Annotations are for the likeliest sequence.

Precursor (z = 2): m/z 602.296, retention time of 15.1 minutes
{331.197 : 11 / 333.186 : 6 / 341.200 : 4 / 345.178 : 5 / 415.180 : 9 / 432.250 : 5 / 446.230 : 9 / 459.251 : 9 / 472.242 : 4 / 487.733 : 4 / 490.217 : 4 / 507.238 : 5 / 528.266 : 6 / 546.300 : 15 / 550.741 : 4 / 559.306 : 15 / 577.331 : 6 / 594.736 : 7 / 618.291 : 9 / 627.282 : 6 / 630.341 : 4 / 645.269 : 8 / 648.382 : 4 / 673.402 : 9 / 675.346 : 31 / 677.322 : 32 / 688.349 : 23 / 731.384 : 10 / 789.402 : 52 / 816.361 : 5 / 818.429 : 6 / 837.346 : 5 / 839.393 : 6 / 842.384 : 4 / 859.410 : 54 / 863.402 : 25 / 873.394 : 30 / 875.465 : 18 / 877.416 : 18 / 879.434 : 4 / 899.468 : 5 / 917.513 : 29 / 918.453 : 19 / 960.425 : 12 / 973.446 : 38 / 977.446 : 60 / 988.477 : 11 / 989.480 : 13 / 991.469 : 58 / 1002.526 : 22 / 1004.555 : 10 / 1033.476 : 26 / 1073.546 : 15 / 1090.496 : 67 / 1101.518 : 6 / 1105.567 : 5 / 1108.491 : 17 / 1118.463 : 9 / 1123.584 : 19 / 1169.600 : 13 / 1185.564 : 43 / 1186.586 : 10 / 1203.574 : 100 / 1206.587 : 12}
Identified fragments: [(331.20, "y3"), (446.23, "y4"), (559.31, "y5"), (688.35, "y6"), (789.40, "y7"), (918.45, "y8"), (1033.48, "y9"), (1090.50, "y10"), (415.18, "b4"), (645.27, "b6"), (873.39, "b8"), (1203.57, "precursor")]
Ranking:
  LGDETELDPSK (near certain)
Mods: none; Chemical formula: C50H82N12O22; Theoretical neutral mass: 1202.5667 Da; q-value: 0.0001

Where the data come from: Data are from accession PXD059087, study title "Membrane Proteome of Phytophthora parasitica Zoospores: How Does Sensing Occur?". The sample was obtained from Phytophthora nicotianae. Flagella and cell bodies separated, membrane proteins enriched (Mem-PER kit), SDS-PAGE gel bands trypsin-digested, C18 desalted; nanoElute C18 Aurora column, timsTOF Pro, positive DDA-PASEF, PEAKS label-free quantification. Sample conditions: material: zoospore flagella membrane fraction; time: zoospore stage; medium: V8 liquid medium, then 2% water agar for 7 days, zoospores released in water; extract: membrane-enriched (Mem-PER), SDS-PAGE gel band in-gel tryptic digest. Digestion protease: trypsin. Mass spectrometer: timsTOF Pro.